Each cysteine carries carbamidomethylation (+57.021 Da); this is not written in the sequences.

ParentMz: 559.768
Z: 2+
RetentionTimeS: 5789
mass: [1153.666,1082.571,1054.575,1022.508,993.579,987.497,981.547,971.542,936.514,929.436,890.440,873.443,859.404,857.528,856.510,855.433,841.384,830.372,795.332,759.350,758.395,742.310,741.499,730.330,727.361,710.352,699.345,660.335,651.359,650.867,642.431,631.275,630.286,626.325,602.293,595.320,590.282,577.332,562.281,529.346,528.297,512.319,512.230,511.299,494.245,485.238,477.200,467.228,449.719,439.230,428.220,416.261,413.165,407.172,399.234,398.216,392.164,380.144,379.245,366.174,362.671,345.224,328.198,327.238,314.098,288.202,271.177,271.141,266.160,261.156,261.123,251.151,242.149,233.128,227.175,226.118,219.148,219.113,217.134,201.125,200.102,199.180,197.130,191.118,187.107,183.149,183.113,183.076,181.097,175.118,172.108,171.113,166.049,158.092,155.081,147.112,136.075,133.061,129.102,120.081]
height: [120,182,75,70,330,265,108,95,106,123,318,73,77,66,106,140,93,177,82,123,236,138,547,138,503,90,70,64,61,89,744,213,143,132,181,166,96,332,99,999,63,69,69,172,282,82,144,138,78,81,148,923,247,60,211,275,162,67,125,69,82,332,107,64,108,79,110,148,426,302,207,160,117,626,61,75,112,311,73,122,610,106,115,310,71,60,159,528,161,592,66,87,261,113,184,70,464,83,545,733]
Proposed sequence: MPYTDLHKN
Probability correct: 99%
Mods: none; Calculated mass: 1117.5226 Da; Intensity explained: 16%; Bond coverage: 8 of 8; Protein match: Small ribosomal subunit protein bS18 (rpsR, Q1LLX0); Location: 84-92; Order taken from the database: none
Identified fragments: y(1) at 133.06; Y immonium at 136.08; y(2) at 261.16; b(3) at 392.16; y(3) at 398.22; b(8)-NH3^2 at 485.24; y(8)^2 at 494.25; y(4) at 511.30; y(5) at 626.33; y(6)-NH3 at 710.35; y(6) at 727.36; y(7) at 890.44; y(8) at 987.50

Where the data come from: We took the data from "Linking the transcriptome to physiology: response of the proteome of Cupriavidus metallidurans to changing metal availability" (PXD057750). Origin (species): Cupriavidus metallidurans CH34. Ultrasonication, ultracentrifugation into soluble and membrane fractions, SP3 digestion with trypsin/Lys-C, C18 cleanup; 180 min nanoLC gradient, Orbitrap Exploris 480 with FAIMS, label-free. Recorded for this sample: medium: Tris-buffered mineral salt medium with sodium gluconate. The digest was prepared with trypsin. Precursors were fragmented using HCD; instrument: Orbitrap Exploris 480.